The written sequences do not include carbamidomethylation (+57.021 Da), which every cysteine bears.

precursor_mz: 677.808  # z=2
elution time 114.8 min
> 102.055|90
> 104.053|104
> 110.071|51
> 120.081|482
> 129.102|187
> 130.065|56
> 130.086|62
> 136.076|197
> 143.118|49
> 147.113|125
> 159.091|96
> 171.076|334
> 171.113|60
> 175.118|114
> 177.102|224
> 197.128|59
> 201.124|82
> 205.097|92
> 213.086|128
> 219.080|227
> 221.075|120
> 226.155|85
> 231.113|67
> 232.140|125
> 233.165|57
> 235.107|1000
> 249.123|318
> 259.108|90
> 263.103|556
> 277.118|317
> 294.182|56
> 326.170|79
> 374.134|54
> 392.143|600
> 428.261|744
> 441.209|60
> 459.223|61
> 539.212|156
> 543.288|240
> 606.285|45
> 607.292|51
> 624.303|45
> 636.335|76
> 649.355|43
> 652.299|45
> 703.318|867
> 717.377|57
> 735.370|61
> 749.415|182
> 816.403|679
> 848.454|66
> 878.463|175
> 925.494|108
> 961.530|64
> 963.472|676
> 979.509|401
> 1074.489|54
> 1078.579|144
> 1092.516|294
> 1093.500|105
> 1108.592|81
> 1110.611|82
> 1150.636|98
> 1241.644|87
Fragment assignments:
175.118,y1
232.140,y2
428.261,y4
543.288,y5
703.318,y6
816.403,y7
963.472,y8
1092.516,y9
263.103,b2
392.143,b3
539.212,b4
652.299,b5
374.134,b3-H2O
235.107,a2
624.303,a5
197.128,int. PV
213.086,int. DP
102.055,E immonium
120.081,F immonium
Sequence: DFEFLCDPVGR, probability 0.99
PTMs: only the fixed ones
Molecular formula: C60H87N15O19S
Monoisotopic mass: 1353.6023 Da
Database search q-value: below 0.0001
Probably mixed in: EFVTELNEVFK, charge 2, m/z 677.84; its peaks: y1 147.113, b2 277.118, y2 294.182, y5 636.335, y6 749.415, y7 878.463, y8 979.509, y9 1078.579

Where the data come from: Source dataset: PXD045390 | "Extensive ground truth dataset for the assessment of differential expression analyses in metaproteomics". Protease used: trypsin. For these measurements the instrument was Orbitrap Exploris 480 and fragmentation was done by HCD.